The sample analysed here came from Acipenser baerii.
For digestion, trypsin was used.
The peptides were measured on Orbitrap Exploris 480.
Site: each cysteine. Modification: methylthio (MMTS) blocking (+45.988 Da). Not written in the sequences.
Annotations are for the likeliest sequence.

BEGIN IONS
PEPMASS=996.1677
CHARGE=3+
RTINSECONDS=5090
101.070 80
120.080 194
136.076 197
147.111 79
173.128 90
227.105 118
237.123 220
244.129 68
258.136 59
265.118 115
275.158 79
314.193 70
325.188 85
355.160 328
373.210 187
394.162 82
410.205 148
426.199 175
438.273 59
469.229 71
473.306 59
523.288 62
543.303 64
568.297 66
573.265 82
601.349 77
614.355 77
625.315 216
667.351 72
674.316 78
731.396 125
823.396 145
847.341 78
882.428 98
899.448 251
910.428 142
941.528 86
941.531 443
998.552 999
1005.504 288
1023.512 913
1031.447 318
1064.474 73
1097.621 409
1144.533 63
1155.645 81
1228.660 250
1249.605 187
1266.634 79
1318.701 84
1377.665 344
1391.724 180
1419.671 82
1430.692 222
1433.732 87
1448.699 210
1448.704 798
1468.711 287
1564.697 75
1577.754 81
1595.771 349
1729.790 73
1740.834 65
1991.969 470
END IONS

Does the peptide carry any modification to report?
Modifications to report: none.

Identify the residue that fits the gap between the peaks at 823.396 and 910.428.
Observed 87.032, residue mass 87.032, matched to serine (S).

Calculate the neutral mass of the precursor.
2985.481 Da, i.e. (m/z − 1.00728) × 3.

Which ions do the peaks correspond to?
147.111: y_1 | 473.306: y_4 | 731.396: y_6 | 941.531: y_8 | 998.552: y_9 | 1097.621: y_10 | 1228.660: y_11 | 1391.724: y_12 | 823.396: b_8 | 910.428: b_9 | 1023.512: b_10 | 1249.605: b_12 | 1377.665: b_13 | 1448.699: b_14 | 1595.771: b_15 | 1005.504: b_10-H2O | 1430.692: b_14-H2O | 1577.754: b_15-H2O | 1740.834: b_16-H2O | 173.128: a_2 | 882.428: a_9 | 227.105: int PE | 355.160: int PEQ | 426.199: int PEQA | 469.229: int PIEE | 568.297: int PIEEV | 573.265: int PEQAF | 101.070: Imm-Q | 120.080: Imm-F | 136.076: Imm-Y

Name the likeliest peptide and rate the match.
SILAGEHDSLPEQAFYMVGPIEEVVQK (prob. 99%)

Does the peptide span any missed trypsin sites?
No site was missed.